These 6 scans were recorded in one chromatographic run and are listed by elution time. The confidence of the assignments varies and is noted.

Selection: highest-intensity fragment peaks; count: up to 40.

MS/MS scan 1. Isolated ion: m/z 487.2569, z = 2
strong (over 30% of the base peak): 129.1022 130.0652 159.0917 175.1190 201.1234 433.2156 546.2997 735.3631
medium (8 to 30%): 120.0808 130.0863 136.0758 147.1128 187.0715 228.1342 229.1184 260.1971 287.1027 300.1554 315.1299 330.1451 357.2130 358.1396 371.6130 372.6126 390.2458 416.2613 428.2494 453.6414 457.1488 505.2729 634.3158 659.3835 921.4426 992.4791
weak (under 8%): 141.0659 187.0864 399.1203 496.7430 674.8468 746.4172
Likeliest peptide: ADQLLSNGR, probability 99%
Peak identities:
546.2997 y5
175.1190 y1
433.2156 y4
659.3835 y6
315.1299 b3
187.0715 b2
428.2494 int. LLSN
Probable second peptide in the scan: IKDIAWTEDSKR, 3+, precursor 487.93. Ions: b3 357.2130, y3 390.2458, y4 505.2729, y5 634.3158, y6 735.3631, y7 921.4426, y8 992.4791

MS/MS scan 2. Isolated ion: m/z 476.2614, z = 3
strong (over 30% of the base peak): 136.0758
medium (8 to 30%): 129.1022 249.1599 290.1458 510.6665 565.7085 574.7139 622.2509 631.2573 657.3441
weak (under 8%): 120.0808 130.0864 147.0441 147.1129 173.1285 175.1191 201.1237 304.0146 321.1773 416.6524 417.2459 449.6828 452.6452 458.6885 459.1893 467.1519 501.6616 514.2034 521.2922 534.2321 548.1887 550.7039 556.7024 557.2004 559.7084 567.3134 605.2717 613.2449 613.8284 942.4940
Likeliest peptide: LSQRPAVEELER, probability 90%
Peak identities:
657.3441 y11(2+)
175.1191 y1
613.8284 y10(2+)
173.1285 a2
201.1237 b2
942.4940 y8
417.2459 y3

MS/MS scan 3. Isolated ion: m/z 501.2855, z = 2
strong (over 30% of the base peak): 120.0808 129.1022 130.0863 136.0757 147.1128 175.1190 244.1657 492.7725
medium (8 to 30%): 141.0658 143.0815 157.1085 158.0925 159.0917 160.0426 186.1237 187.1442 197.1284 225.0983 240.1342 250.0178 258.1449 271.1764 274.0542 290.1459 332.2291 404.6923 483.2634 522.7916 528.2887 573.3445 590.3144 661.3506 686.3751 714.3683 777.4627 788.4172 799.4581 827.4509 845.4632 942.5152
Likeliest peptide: RGNLSWLR, probability 99%
Peak identities:
175.1190 y1
492.7725 p-NH3(2+)
799.4581 a7
714.3683 b6
158.0925 y1-NH3
845.4632 y7
827.4509 b7
159.0917 imm W
528.2887 b5
271.1764 y2-NH3
686.3751 a6
157.1085 y1-H2O

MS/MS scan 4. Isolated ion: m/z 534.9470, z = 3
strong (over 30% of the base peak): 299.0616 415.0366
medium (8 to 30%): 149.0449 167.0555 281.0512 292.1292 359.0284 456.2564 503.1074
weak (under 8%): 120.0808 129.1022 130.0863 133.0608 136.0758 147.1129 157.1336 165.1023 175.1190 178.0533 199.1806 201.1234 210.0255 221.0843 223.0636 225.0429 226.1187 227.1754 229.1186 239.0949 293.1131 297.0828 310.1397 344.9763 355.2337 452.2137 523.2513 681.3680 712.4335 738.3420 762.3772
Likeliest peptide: ALPGPAEASQPQPPSR, probability 60%
Peak identities:
456.2564 y4
681.3680 y6
157.1336 a2
175.1190 y1

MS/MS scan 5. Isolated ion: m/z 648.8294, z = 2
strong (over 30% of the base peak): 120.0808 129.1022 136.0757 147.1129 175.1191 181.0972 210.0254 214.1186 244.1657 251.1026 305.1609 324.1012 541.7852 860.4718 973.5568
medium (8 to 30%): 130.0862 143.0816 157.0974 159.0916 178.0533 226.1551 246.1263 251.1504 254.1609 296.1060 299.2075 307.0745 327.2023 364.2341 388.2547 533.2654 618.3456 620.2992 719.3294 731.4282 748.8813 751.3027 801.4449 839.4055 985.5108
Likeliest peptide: YC(cam)LELTEAGLK, probability 99%
Peak identities:
136.0757 imm Y
973.5568 y9
129.1022 y1-H2O
324.1012 b2
860.4718 y8
147.1129 y1
731.4282 y7
299.2075 y3-H2O
130.0862 y1-NH3
388.2547 y4
618.3456 y6
296.1060 a2

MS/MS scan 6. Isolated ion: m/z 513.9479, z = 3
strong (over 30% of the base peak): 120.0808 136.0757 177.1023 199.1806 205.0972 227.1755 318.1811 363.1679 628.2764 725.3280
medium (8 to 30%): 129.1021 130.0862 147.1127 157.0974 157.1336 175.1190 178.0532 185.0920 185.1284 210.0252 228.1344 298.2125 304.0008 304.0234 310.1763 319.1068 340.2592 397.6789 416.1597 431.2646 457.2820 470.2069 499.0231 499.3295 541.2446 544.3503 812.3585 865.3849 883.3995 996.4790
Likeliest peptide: GFLLLLASPSAC(cam)YK, probability 99%
Peak identities:
177.1023 a2
120.0808 imm F
227.1755 int. LL
725.3280 y6
363.1679 y6(2+)
199.1806 int. LL-CO
628.2764 y5
318.1811 b3
205.0972 b2
136.0757 imm Y
812.3585 y7
129.1021 y1-H2O
541.2446 y4
883.3995 y8
470.2069 y3
340.2592 int. LLL
310.1763 y2
147.1127 y1
431.2646 b4
544.3503 b5
996.4790 y9
130.0862 y1-NH3
157.0974 int. SP-CO
865.3849 y8-H2O
319.1068 int. SAC(cam)
416.1597 int. PSAC(cam)
397.6789 y7-H2O(2+)
157.1336 int. LA-CO
185.1284 int. LA
185.0920 int. SP
298.2125 int. LLA

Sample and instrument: Taxon: Homo sapiens. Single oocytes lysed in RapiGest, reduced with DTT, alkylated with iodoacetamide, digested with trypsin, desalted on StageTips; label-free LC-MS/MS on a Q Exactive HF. Recorded for this sample: material: oocyte (single cell); time: germinal vesicle stage; treatment: none (immature). The digestion used trypsin. The instrument was Q Exactive HF, and the fragmentation method was HCD.